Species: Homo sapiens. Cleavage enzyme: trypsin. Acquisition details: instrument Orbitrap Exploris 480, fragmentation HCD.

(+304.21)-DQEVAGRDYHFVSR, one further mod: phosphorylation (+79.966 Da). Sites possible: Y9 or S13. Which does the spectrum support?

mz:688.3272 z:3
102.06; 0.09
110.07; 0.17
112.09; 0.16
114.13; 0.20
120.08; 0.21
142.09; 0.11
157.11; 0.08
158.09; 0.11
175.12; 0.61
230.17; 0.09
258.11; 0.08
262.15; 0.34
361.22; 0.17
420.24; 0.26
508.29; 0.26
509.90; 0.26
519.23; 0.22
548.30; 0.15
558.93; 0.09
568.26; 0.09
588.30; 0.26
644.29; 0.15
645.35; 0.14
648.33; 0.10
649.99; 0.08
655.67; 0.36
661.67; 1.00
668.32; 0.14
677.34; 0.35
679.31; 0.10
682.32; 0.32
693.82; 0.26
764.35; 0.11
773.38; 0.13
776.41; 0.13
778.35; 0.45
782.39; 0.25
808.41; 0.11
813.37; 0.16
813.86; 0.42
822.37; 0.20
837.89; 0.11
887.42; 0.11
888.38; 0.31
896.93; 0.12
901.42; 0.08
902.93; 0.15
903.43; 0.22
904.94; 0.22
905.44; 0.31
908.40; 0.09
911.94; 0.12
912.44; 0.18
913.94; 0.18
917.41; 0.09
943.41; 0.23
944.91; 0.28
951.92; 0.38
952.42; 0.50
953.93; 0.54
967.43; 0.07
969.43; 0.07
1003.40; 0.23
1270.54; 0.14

Evidence: y2 at 262.15, y4 at 508.29 and b10²⁺ at 778.35. Fits Y9. Does not fit S13. The modification is located at Y9, i.e. (+304.21)-DQEVAGRDY(+79.97)HFVSR.

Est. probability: 0.99
Peak annotations: 102.06 imm. E; 110.07 imm. H; 112.09 imm. R-NH3; 120.08 imm. F; 157.11 y1-H2O; 158.09 y1-NH3; 175.12 y1; 258.11 internal QE; 262.15 y2; 361.22 y3; 420.24 b1; 508.29 y4; 548.30 b2; 588.30 b8²⁺; 644.29 y10²⁺; 645.35 y5; 655.67 parent-H3PO4³⁺; 677.34 b3; 682.32 parent-H2O³⁺; 693.82 y11²⁺; 776.41 b4; 778.35 b10²⁺; 813.37 y13-H2O²⁺; 813.86 y13-NH3²⁺; 822.37 y13²⁺; 888.38 y6; 901.42 b12²⁺; 1003.40 y7; 1270.54 y10-NH3